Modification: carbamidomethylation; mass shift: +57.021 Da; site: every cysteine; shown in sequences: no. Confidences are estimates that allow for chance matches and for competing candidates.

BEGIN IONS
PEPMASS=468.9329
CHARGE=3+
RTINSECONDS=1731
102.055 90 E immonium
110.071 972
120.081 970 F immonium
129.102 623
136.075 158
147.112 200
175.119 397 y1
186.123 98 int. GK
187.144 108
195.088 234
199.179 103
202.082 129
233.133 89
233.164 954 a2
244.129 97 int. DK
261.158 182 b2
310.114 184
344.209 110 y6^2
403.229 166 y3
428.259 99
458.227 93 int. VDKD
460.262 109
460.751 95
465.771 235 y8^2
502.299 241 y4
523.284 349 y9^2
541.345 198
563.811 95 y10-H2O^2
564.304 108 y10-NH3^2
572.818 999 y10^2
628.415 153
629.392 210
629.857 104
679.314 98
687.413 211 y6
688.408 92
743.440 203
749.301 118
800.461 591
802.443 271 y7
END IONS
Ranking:
1. FIVDKDGKVVER | 0.99
Elemental formula: C63H105N17O19
Theoretical neutral mass: 1403.7773 Da
Precursor error: -0.3 ppm
Backbone bonds with an ion: 8 of 11
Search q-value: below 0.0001
Species: Nasonia vitripennis
Residues the ladder does not order: F1-I2, G7-K8, V10-E11
Probably mixed in: HGDLLLNR/2 at m/z 469.26, with b2 at 195.088 | b3 at 310.114 | y5 at 628.415 | y6 at 743.440 | y7 at 800.461

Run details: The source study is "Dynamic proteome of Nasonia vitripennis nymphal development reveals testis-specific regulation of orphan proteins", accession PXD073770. The sample material stems from Nasonia vitripennis. Digestion was done with trypsin. The mass spectrometer used for acquisition was Q Exactive HF.